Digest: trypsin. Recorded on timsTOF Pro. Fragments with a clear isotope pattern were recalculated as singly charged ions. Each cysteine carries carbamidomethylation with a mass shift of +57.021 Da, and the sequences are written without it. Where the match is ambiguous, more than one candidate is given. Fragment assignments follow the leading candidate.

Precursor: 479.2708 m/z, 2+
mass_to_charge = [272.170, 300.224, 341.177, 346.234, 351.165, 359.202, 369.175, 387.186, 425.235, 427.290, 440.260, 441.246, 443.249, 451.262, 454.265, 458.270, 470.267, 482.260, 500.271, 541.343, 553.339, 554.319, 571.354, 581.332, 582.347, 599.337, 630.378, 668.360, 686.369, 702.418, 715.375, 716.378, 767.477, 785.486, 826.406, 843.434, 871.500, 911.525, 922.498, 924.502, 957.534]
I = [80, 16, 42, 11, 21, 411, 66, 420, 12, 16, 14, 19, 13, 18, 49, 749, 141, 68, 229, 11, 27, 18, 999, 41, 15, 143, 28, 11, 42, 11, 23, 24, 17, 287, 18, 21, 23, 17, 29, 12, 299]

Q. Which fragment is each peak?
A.
mz,ion
272.170,y2 +PR
359.202,y3 +S
458.270,y4 +V
571.354,y5 +L
785.486,y6 +K(hib)
387.186,b3 +GDK(hib)
500.271,b4 +L
599.337,b5 +V
686.369,b6 +S
440.260,y4-H2O
441.246,y4-NH3
553.339,y5-H2O
767.477,y6-H2O
369.175,b3-H2O
482.260,b4-H2O
581.332,b5-H2O
668.360,b6-H2O
470.267,p-H2O++
957.534,p
427.290,internal K(hib)LV
443.249,internal DK(hib)L

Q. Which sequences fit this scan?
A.
  GDK(hib)LVSPR | very likely, 90%